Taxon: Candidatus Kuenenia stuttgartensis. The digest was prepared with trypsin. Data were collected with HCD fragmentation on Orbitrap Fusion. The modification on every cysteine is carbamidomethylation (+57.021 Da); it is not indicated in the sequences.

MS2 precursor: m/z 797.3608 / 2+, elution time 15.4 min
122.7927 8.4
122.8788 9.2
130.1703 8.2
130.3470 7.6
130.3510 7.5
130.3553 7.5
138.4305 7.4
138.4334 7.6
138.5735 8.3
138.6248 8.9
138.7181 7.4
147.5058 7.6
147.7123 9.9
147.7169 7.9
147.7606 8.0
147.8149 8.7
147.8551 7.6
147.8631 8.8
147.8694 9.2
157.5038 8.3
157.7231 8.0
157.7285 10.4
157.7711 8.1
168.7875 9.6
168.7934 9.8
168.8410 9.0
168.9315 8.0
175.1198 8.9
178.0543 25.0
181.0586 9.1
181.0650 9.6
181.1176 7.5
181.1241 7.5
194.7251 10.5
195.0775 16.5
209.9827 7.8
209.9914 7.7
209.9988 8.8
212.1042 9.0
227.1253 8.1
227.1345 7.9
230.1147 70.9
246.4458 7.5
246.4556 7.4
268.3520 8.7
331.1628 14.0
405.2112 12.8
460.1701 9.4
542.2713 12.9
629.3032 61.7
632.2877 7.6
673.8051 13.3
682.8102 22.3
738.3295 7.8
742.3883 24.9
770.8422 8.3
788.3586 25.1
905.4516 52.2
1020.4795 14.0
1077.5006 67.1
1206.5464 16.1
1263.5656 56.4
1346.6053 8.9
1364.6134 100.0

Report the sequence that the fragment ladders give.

With m/z 797.3608 and charge 2+, the precursor has a neutral mass of 1592.707 Da.

From the C-terminus, the y series, with water plus one proton (19.018) as its origin:
y1 175.1198: +156.1020 = R
y3 405.2112: +230.0914 = possibly E + T, or M + V (order not shown)
y4 542.2713: +137.0601 = H
y5 629.3032: +87.0319 = S
y6 742.3883: +113.0851 = L/I
y7 905.4516: +163.0633 = Y
y8 1020.4795: +115.0279 = D
y9 1077.5006: +57.0211 = G
y10 1206.5464: +129.0458 = E
y11 1263.5656: +57.0192 = G
y12 1364.6134: +101.0478 = T
Last y -> MH+ (whole peptide): 229.10 = possibly Q + T (order not shown)

We read the b series from the N-terminus, starting from a proton (1.007):
b2 230.1147: +229.1074 = possibly Q + T (order not shown)
b3 331.1628: +101.0481 = T

Partial sequence: [gap 229.1074]TGEGDYLSH[gap 230.0914]R. L stands for leucine or isoleucine, which have the same mass.

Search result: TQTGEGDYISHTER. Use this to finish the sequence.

TQ weighs 229.106, for the gap of 229.1074.
TE weighs 230.090, for the gap of 230.0914.
Its calculated mass is 1592.707 Da, and the precursor gives 1592.707.

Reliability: 99%
Fragment annotation: 175.1198 is y1; 212.1042 is b2-H2O; 230.1147 is b2; 331.1628 is b3; 405.2112 is y3; 542.2713 is y4; 629.3032 is y5; 632.2877 is y11++; 673.8051 is y12-H2O++; 682.8102 is y12++; 738.3295 is y13-NH3++; 742.3883 is y6; 788.3586 is precursor-H2O++; 905.4516 is y7; 1020.4795 is y8; 1077.5006 is y9; 1206.5464 is y10; 1263.5656 is y11; 1346.6053 is y12-H2O; 1364.6134 is y12